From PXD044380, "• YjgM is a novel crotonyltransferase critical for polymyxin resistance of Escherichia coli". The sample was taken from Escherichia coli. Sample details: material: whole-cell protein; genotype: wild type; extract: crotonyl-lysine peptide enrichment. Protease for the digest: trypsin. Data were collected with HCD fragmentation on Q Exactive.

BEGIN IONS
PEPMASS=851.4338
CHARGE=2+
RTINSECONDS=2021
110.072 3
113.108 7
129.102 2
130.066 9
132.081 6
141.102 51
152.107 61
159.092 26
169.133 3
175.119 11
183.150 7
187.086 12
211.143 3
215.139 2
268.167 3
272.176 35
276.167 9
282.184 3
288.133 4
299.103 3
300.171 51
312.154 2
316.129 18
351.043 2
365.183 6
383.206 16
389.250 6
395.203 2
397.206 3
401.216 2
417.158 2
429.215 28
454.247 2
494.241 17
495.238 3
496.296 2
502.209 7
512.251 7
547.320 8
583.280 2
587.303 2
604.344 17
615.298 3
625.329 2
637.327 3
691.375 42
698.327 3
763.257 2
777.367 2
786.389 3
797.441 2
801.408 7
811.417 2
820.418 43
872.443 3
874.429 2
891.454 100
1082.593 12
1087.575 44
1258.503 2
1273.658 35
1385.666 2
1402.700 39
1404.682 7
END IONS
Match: IWEWK[Crotonyl]AESGGTITR
Estimated probability: 99%
Also possible: none found
PTMs: crotonylation on K5; Formula: C78H116N20O23; Mass error: +0.5 ppm; Protein: Valine--tRNA ligase (valS, Q8XCB3); Location: 114-127; Taxon: Escherichia coli
Explained peaks:
| m/z | ion |
|---|---|
| 175.119 | y1 |
| 276.167 | y2 |
| 389.250 | y3 |
| 547.320 | y5 |
| 604.344 | y6 |
| 691.375 | y7 |
| 820.418 | y8 |
| 891.454 | y9 |
| 1087.575 | y10 |
| 1273.658 | y11 |
| 637.327 | y11²⁺ |
| 1402.700 | y12 |
| 300.171 | b2 |
| 429.215 | b3 |
| 615.298 | b4 |
| 811.417 | b5 |
| 874.429 | y9-NH3 |
| 1385.666 | y12-NH3 |
| 786.389 | y13-NH3²⁺ |
| 272.176 | a2 |
| 401.216 | a3 |
| 587.303 | a4 |
| 215.139 | int TI |
| 268.167 | int K[Crotonyl]A |
| 288.133 | int WE-CO |
| 316.129 | int WE |
| 383.206 | int WK[Crotonyl] |
| 397.206 | int K[Crotonyl]AE |
| 454.247 | int WK[Crotonyl]A |
| 494.241 | int EWK[Crotonyl]-H2O |
| 502.209 | int WEW |
| 512.251 | int EWK[Crotonyl] |
| 698.327 | int WEWK[Crotonyl] |
| 159.092 | imm W |